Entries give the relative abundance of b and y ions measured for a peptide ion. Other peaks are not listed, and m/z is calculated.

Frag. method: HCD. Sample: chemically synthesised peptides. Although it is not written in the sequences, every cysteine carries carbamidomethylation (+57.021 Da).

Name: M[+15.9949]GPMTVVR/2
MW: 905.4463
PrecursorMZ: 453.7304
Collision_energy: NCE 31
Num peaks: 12
175.119 29 y(1)
205.064 28 b(2)
274.187 16 y(2)
302.117 9 b(3)
351.702 61 y(6)++
373.256 26 y(3)
380.213 3 y(7)++
433.157 1 b(4)
474.303 86 y(4)
605.344 43 y(5)
702.397 100 y(6)
759.418 63 y(7)

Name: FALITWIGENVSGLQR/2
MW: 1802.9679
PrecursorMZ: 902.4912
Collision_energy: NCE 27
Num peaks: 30
175.119 4 y(1)
219.113 22 b(2)
303.178 5 y(2)
332.197 52 b(3)
416.262 2 y(3)
445.281 10 b(4)
473.283 12 y(4)
536.791 1 y(10)++
546.329 10 b(5)
560.315 18 y(5)
629.831 3 y(11)++
659.383 5 y(6)
680.354 2 y(12)++
732.408 17 b(6)
736.896 1 y(13)++
773.426 11 y(7)
793.438 1 y(14)++
828.957 1 y(15)++
845.492 6 b(7)
902.469 14 y(8)
959.490 100 y(9)
1031.556 1 b(9)
1072.575 49 y(10)
1145.599 1 b(10)
1244.667 2 b(11)
1258.654 29 y(11)
1331.699 1 b(12)
1359.702 44 y(12)
1472.786 6 y(13)
1585.870 1 y(14)

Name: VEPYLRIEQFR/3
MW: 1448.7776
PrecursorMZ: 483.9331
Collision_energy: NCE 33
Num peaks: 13
175.119 9 y(1)
229.118 14 b(2)
290.148 1 y(4)++
322.187 1 y(2)
326.171 1 b(3)
424.741 2 y(6)++
450.246 3 y(3)
481.283 10 y(7)++
562.814 21 y(8)++
579.289 2 y(4)
611.341 100 y(9)++
675.862 5 y(10)++
692.373 3 y(5)

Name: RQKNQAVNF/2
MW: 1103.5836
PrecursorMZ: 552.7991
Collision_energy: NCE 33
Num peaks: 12
166.086 23 y(1)
280.129 63 y(2)
285.167 19 b(2)
328.185 8 b(5)++
363.704 27 b(6)++
413.238 35 b(7)++
470.260 49 b(8)++
527.305 12 b(4)
655.363 22 b(5)
726.401 51 b(6)
825.469 100 b(7)
939.512 9 b(8)

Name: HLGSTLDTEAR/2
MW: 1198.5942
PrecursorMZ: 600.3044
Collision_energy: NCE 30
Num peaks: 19
175.119 3 y(1)
246.156 12 y(2)
251.150 58 b(2)
308.172 3 b(3)
375.199 1 y(3)
395.204 2 b(4)
476.246 14 y(4)
496.251 1 b(5)
531.775 2 y(10)++
609.336 1 b(6)
704.357 4 y(6)
724.362 5 b(7)
805.405 5 y(7)
825.410 1 b(8)
892.437 7 y(8)
949.458 100 y(9)
954.453 5 b(9)
1025.490 1 b(10)
1062.543 32 y(10)

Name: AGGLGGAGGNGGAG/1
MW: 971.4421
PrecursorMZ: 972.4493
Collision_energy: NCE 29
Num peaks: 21
186.087 14 b(3)
261.119 12 y(4)
299.171 13 b(4)
356.193 18 b(5)
375.162 14 y(5)
413.214 38 b(6)
432.184 19 y(6)
484.251 52 b(7)
489.205 100 y(7)
541.273 26 b(8)
560.242 54 y(8)
598.294 30 b(9)
617.264 66 y(9)
674.285 100 y(10)
712.337 61 b(10)
769.359 51 b(11)
787.369 24 y(11)
826.380 33 b(12)
844.391 43 y(12)
897.417 45 b(13)
901.412 12 y(13)